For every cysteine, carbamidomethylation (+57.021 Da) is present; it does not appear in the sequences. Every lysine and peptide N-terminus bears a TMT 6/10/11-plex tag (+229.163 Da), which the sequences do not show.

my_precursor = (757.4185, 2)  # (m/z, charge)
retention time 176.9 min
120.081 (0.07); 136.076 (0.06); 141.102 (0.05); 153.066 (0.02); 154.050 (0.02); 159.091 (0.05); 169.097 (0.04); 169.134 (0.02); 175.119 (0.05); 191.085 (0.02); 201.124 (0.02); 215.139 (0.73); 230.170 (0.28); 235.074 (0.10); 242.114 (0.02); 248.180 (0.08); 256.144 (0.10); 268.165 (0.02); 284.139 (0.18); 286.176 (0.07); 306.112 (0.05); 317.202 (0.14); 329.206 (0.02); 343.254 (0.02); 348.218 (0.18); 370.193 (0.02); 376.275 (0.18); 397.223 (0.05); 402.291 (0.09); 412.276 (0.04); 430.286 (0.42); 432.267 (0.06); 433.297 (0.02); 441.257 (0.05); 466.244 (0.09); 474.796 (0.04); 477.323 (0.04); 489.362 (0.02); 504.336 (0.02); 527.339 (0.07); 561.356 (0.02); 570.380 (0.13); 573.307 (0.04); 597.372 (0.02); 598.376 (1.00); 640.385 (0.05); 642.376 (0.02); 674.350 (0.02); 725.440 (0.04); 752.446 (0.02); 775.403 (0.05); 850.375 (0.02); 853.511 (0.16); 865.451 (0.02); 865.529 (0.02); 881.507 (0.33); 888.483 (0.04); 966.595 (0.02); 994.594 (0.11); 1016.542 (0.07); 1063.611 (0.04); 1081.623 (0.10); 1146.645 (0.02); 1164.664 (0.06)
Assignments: int PA-CO = 141.102, immonium W = 159.091, int PA = 169.097, int LS = 201.124, y2 = 215.139, whole tag = 230.170, int SM[+15.9949] = 235.074, int PW-CO = 256.144, y3-H2O = 268.165, int PW = 284.139, y3 = 286.176, int SM[+15.9949]A = 306.112, b1 = 317.202, int PWL = 397.223, a2 = 402.291, b2-H2O = 412.276, b2 = 430.286, b3 = 527.339, a4 = 570.380, b4 = 598.376, a6 = 853.511, b6 = 881.507, a7 = 966.595, b7 = 994.594, b8-H2O = 1063.611, b8 = 1081.623, b9-CH4SO = 1164.664
Plausible peptides: {"SLPAPWLSM[+15.9949]APV": "confident"}
Modified residues: oxidation on M9 | Calculated monoisotopic mass: 1512.8213 Da | Mass error: +0.7 ppm | Matched intensity: 74% | Bonds covered: 9 of 11 | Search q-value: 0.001 | Protein: Alpha-1B-glycoprotein (A1BG, P04217) | Residues: 115-126 | Species: Homo sapiens | Observed mass: 1512.822 Da | Specificity: one end was not made by the enzyme

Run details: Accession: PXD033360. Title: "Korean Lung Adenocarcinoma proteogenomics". Organism(s): Homo sapiens. The sample: material: lung tissue; clinical group: never-smoker lung adenocarcinoma without EGFR or ALK alteration; extract: tryptic peptides, high-pH reversed-phase fraction, global proteome; fraction: 18. Cleaved with trypsin. Fragmentation: HCD; instrument: Q Exactive.